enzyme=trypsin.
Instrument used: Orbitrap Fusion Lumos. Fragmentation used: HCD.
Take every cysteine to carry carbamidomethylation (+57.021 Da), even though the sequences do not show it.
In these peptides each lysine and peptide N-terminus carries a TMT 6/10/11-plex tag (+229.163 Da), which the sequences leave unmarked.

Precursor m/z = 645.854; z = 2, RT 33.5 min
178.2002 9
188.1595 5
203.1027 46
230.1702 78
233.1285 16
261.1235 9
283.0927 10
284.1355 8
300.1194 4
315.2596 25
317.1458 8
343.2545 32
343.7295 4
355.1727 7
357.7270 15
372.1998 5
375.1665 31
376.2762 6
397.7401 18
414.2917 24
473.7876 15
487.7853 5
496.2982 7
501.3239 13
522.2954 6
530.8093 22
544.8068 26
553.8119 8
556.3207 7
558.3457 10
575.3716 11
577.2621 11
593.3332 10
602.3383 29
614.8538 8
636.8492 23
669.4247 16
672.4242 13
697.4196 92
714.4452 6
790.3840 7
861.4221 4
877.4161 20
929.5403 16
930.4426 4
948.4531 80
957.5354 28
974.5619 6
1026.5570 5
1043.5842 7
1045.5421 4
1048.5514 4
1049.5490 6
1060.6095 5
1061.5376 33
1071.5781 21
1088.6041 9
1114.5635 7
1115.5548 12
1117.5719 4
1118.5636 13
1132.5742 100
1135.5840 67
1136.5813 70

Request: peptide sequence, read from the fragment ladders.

The precursor has m/z 645.854 and charge 2+, which gives a neutral mass of 1289.693 Da.

The y ions, taken from the C-terminus, build up from water plus a proton (19.018):
y2 203.1027: +184.0849 = a gap (could be P + S, in either order)
y3 317.1458: +114.0431 = N
y5 577.2621: +260.1163 = a gap (could be L/I + M(+15.99), or P + Y, in either order)
y7 790.3840: +213.1219 = a gap (could be G + R, or N + V, in either order)
y8 877.4161: +87.0321 = S
y9 948.4531: +71.0370 = A
From the last y ion up to MH+: 342.25 = L/I with the terminal +229.16

b-ion series, N-terminus onward, starting at 1.007 (a proton):
b1 343.2545: +342.2472 = L/I with the terminal +229.16
b2 414.2917: +71.0372 = A
b3 501.3239: +87.0322 = S
b4 558.3457: +57.0218 = G
b5 714.4452: +156.0995 = R
b7 974.5619: +260.1167 = a gap (could be L/I + M(+15.99), or P + Y, in either order)
b8 1088.6041: +114.0422 = N
Delta mass, final b ion to full peptide (MH+ minus water): 184.09 = a gap (could be P + S, in either order)

That gives LASGR<260.1167>N<184.0849>; these steps do not settle the rest. Leu and Ile weigh the same, so both are written L.

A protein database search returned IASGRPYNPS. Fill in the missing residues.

260.1167 = PY (calculated 260.116)
184.0849 = PS (calculated 184.085)
Whole peptide: calculated 1289.693 Da, measured 1289.693.

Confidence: 99%
Fragment annotation:
203.1027 y2
317.1458 y3
577.2621 y5
790.3840 y7
877.4161 y8
948.4531 y9
343.2545 b1
414.2917 b2
501.3239 b3
558.3457 b4
714.4452 b5
357.7270 b5++
974.5619 b7
487.7853 b7++
1088.6041 b8
544.8068 b8++
593.3332 b9++
300.1194 y3-NH3
930.4426 y9-H2O
697.4196 b5-NH3
397.7401 b6-NH3++
957.5354 b7-NH3
1071.5781 b8-NH3
315.2596 a1
1060.6095 a8
636.8492 prec-H2O++
233.1285 int PY-CO
261.1235 int PY
372.1998 int ASGR
375.1665 int PYN
230.1702 intact tag